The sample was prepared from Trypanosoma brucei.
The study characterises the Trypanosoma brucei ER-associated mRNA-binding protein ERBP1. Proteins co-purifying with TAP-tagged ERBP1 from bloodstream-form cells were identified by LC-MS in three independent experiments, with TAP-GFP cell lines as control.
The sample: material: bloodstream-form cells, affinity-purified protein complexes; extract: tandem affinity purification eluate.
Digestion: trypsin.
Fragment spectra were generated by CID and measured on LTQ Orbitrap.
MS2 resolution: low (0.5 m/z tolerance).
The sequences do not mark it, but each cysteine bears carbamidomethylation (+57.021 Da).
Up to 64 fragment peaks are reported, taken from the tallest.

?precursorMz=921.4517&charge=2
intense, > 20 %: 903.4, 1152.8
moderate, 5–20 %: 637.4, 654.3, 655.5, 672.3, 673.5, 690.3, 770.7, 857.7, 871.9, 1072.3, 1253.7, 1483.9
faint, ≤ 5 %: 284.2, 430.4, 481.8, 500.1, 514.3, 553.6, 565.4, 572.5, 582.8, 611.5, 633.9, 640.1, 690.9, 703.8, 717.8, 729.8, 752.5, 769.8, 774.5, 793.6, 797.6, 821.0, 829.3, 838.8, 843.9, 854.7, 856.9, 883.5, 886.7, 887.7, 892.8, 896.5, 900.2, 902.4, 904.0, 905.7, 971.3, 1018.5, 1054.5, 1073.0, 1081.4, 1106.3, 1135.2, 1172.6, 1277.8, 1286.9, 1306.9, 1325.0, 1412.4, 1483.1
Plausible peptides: {"NSASSAATPPSTPGSVAPSR": "99%"}
PTMs: none
Monoisotopic mass: 1840.8915 Da
Precursor error: -1.4 ppm
Cleavages seen: 5 of 19
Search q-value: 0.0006
Taxon: Trypanosoma brucei
Assigned peaks:
572.5,b(7)-17
672.3,b(8)-18
690.3,b(8)
752.5,y(8)-18
770.7,y(8)
821.0,y(18)^2+
1054.5,b(12)-18
1152.8,y(12)
1253.7,y(13)
1306.9,y(14)-18
1483.9,b(17)